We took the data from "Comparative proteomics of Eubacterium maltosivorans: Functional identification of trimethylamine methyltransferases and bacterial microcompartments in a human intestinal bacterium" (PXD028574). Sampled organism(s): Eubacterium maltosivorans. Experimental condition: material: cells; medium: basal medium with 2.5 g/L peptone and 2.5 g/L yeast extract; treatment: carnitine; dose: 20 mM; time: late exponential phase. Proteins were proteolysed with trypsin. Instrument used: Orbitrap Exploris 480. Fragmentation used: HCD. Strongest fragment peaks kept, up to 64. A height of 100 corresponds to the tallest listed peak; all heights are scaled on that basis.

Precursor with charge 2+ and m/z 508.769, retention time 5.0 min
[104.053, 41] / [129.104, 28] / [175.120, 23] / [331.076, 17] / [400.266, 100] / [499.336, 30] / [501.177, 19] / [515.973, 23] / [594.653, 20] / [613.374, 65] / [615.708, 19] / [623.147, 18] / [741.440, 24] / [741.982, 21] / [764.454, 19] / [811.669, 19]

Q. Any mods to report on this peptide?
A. Nope.

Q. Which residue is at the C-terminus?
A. That is arginine (R).

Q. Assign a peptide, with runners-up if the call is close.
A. {"SGMQNVPKR": "99%"}

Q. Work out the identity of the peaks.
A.
  175.120 y1
  400.266 y3
  499.336 y4
  613.374 y5
  741.440 y6
  501.177 b5-NH3
  104.053 immonium M

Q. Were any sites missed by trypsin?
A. missed=1; after K8.